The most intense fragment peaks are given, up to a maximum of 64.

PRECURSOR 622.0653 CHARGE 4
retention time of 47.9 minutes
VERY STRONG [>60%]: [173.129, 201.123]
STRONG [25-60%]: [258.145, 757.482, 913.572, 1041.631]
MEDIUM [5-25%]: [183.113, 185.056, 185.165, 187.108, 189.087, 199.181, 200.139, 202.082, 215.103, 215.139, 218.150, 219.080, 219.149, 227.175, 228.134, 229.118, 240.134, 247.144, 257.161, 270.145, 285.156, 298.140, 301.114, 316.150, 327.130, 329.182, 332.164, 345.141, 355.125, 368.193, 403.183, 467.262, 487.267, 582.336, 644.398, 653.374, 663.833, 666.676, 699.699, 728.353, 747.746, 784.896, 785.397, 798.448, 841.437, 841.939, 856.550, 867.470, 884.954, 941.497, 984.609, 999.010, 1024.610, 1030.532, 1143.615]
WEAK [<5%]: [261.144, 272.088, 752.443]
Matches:
  SNSTVDISLLEHC[+57.0215]IREELNQK - probable, 90%
Modifications: carbamidomethylation on C13
Chemical formula: C103H173N31O38S
Precursor error: +1.7 ppm
Backbone bonds with an ion: 8 of 20
Protein match: Glutamine--tRNA ligase (glnS, A3DDX2)
Taxon: Acetivibrio thermocellus
Measured neutral mass: 2484.232 Da
Order not shown by the fragments: S1-N2, S3-V5, H12-K21
Identified fragments: 185.056 (b2-17) | 202.082 (b2) | 257.161 (y2-18) | 258.145 (y2-17) | 272.088 (b3-17) | 298.140 (internal TVD-18) | 316.150 (internal TVD) | 403.183 (internal STVD) | 663.833 (y10^2) | 728.353 (y11^2) | 784.896 (y12^2) | 785.397 (y12^2 isotope) | 841.437 (y13^2) | 841.939 (y13^2 isotope) | 884.954 (y14^2) | 941.497 (y15^2) | 999.010 (y16^2) | 1030.532 (b10)

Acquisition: Conditions of this sample: organism: SEM1b microbial consortium (Ruminiclostridium thermocellum, Coprothermobacter proteolyticus, Methanothermobacter thermautotrophicus and others); material: cells from culture; medium: spruce cellulose medium; time: 23 h. Digestion was done with trypsin. Fragment spectra were generated by HCD and measured on Q Exactive.